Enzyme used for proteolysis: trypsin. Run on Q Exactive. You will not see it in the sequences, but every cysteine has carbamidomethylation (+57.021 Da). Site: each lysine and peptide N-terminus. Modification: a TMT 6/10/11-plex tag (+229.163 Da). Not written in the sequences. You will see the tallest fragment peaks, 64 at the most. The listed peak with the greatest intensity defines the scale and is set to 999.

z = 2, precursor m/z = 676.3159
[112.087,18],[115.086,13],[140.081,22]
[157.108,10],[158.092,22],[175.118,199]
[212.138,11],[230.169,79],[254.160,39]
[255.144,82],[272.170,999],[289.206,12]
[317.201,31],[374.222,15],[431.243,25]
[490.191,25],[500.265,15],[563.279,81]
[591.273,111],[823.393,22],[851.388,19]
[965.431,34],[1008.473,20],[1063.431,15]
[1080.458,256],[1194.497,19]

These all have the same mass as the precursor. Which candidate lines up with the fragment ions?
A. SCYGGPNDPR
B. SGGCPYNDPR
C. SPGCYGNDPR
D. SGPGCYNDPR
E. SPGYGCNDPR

Candidate B, SGGCPYNDPR. Matching b and y ions: 6 for A, 9 for B, 6 for C, 7 for D and 6 for E.

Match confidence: 99%
Matched peaks: 112.087 (Imm-R-NH3) | 157.108 (y1-H2O) | 158.092 (y1-NH3) | 175.118 (y1) | 230.169 (intact tag) | 254.160 (y2-H2O) | 255.144 (y2-NH3) | 272.170 (y2) | 289.206 (a1) | 317.201 (b1) | 374.222 (b2) | 431.243 (b3) | 490.191 (int. PYND) | 563.279 (a4) | 591.273 (b4) | 823.393 (a6) | 851.388 (b6) | 965.431 (b7) | 1063.431 (b8-NH3) | 1080.458 (b8)